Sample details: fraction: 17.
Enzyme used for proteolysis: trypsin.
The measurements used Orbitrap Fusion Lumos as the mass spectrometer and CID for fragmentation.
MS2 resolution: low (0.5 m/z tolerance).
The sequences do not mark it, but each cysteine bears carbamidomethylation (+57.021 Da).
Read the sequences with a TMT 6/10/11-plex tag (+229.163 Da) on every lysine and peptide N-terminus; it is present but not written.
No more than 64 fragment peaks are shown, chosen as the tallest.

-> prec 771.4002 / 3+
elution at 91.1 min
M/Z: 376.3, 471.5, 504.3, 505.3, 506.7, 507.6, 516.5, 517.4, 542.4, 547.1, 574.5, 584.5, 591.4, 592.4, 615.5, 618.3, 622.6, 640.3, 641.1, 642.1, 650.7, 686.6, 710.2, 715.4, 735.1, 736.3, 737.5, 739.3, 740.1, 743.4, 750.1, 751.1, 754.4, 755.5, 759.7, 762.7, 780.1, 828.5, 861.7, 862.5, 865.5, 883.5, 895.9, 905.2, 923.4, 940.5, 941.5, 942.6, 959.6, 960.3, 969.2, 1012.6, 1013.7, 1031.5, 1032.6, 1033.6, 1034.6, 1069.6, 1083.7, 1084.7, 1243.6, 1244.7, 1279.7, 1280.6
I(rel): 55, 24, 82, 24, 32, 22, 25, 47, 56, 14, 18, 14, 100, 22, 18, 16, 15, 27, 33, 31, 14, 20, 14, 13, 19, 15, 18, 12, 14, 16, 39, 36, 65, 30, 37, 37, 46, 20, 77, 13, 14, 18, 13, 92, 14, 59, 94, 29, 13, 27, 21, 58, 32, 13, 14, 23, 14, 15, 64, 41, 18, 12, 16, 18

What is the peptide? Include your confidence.
AVELEGLAACEGEYSQK 0.99

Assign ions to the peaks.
[(376.3, "y1"), (504.3, "y2"), (591.4, "y3"), (754.4, "y4"), (883.5, "y5"), (940.5, "y6"), (1069.6, "y7"), (615.5, "y8++"), (686.6, "y10++"), (828.5, "b6"), (941.5, "b7"), (1012.6, "b8"), (506.7, "b8++"), (1083.7, "b9"), (542.4, "b9++"), (1243.6, "b10"), (622.6, "b10++"), (715.4, "b12++"), (780.1, "b13++"), (861.7, "b14++"), (905.2, "b15++"), (969.2, "b16++"), (923.4, "y6-NH3 or b7-H2O"), (505.3, "y2 iso1"), (592.4, "y3 iso1"), (755.5, "y4 iso1"), (942.6, "b7 iso1"), (1013.7, "b8 iso1"), (1084.7, "b9 iso1"), (1244.7, "b10 iso1")]

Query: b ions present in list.
b6, b7, b8, b9, b10, b12, b13, b14, b15 and b16.

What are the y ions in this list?
y1, y2, y3, y4, y5, y6, y7, y8 and y10.